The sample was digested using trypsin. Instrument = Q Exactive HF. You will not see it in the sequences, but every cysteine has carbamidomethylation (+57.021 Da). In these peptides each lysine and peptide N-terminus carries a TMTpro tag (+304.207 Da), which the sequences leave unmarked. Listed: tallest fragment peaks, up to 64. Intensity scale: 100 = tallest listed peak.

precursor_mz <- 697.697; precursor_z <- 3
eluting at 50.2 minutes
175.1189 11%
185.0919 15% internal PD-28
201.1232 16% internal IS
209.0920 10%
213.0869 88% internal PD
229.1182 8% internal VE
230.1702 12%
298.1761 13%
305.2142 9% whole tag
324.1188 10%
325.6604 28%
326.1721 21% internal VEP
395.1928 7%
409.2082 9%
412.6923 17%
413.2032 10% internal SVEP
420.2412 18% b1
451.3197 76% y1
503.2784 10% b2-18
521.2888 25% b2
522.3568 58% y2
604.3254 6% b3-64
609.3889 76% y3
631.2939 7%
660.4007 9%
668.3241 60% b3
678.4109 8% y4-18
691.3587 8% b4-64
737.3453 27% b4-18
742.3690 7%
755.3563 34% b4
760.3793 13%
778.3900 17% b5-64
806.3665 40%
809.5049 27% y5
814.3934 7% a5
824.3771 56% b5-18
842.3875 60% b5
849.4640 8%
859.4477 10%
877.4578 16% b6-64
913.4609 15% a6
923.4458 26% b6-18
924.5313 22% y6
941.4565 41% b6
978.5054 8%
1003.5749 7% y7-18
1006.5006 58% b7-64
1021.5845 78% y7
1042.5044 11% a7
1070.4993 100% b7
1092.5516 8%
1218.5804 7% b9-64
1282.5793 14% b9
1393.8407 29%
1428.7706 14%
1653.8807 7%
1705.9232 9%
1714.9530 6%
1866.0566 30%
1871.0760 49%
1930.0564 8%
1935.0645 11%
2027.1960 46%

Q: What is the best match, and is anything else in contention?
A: DTM(+15.99)SSVEPDISSAK (confidence 99%)

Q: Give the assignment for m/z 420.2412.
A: Ion b1 is the peak at m/z 420.2412: the first residue (D), charge 1+.

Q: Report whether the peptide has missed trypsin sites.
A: None.

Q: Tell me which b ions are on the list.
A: b1, b2, b3, b4, b5, b6, b7 and b9.